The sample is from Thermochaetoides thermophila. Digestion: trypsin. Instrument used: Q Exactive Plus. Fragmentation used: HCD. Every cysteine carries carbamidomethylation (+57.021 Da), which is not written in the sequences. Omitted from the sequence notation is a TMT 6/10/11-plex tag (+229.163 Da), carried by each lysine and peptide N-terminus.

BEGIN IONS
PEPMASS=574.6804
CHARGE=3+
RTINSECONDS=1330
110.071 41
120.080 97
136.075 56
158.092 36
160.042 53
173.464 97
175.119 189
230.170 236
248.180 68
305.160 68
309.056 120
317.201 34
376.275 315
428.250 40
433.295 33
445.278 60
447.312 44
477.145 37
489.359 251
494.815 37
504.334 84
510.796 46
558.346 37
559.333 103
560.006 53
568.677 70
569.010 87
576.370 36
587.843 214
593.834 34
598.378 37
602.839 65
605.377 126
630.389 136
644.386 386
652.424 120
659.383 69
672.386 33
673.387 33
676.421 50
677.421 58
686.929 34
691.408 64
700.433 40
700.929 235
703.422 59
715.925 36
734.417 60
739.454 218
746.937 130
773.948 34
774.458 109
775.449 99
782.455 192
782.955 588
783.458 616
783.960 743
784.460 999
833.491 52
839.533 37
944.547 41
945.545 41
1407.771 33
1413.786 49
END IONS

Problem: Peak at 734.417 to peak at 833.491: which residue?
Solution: The observed gap, 99.074, agrees with the residue mass of valine (V), 99.068.

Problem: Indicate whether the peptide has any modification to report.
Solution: No, none to report.

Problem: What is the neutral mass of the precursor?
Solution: Using (m/z − 1.00728) × 3, the mass is 1721.019 Da.

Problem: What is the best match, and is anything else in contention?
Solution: STNKVEGIIFR
Estimated probability: 99%

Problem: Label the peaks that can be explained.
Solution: 175.12 [y1] | 605.38 [y5] | 734.42 [y6] | 833.49 [y7] | 703.42 [y10(2+)] | 317.20 [b1] | 445.28 [b4(2+)] | 494.82 [b5(2+)] | 559.33 [b6(2+)] | 587.84 [b7(2+)] | 644.39 [b8(2+)] | 700.93 [b9(2+)] | 774.46 [b10(2+)] | 158.09 [y1-NH3] | 305.16 [y2-NH3] | 568.68 [precursor-H2O(3+)] | 569.01 [precursor-NH3(3+)] | 120.08 [immonium F] | 230.17 [whole tag]

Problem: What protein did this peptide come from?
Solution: Putative oxysterol binding protein (CTHT_0017390, G0S2I9, Chaetomium thermophilum), residues 302 to 312.

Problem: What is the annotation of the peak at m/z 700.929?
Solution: The annotation at m/z 700.929 is b9(2+), which stands for the first 9 residues (STNKVEGII), charge 2+.

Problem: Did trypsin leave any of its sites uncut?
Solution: Yes, 1; the enzyme did not cut after K4.